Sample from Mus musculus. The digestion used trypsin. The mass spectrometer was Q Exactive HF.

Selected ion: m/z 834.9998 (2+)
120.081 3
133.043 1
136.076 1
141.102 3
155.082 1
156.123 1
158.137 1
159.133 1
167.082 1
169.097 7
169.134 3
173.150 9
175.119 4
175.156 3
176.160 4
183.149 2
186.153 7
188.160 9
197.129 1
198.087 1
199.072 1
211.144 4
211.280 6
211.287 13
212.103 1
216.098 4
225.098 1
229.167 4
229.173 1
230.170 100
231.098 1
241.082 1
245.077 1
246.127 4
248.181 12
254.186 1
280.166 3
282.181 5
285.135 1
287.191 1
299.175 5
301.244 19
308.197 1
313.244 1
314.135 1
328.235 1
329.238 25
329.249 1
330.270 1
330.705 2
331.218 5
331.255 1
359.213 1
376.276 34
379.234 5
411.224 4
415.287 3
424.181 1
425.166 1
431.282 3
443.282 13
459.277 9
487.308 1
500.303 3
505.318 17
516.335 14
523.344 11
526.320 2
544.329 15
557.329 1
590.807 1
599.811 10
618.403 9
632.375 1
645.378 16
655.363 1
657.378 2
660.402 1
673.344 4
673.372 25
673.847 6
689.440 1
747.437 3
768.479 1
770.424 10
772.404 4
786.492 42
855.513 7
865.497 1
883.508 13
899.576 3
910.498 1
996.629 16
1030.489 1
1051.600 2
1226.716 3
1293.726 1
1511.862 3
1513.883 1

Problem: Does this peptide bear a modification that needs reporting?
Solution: Yes, a TMT 6/10/11-plex tag on the N-terminus and a TMT 6/10/11-plex tag on K11.

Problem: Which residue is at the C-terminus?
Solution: Lysine [K].

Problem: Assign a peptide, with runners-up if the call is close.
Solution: (+229.16)-VNTEPLPAIEK(+229.16) - firm, 99%

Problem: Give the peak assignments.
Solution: 141.102 = int PA-CO | 169.097 = int PA | 183.149 = int PL-CO | 198.087 = int NT-H2O | 211.144 = int PL | 216.098 = int NT | 230.170 = cleaved tag | 231.098 = int TE | 282.181 = int LPA | 301.244 = a1 | 308.197 = int PLP | 329.238 = b1 | 376.276 = y1 | 379.234 = int PLPA | 411.224 = int PAIE | 415.287 = a2 | 443.282 = b2 | 487.308 = y2-H2O | 505.318 = y2 | 516.335 = a3 | 526.320 = b3-H2O | 544.329 = b3 | 618.403 = y3 | 645.378 = a4 | 655.363 = b4-H2O | 673.372 = b4 | 689.440 = y4 | 768.479 = y5-H2O | 770.424 = b5 | 786.492 = y5 | 855.513 = a6 | 865.497 = b6-H2O | 883.508 = b6 | 899.576 = y6 | 996.629 = y7 | 1051.600 = b8 | 1226.716 = y9 | 1293.726 = b10

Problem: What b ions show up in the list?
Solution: b1, b2, b3, b4, b5, b6, b8 and b10.

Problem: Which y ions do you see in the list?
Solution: y1, y2, y3, y4, y5, y6, y7 and y9.

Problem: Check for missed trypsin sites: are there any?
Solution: No.

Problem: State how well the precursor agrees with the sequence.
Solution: Expected m/z 835.0005; deviation -0.8 ppm.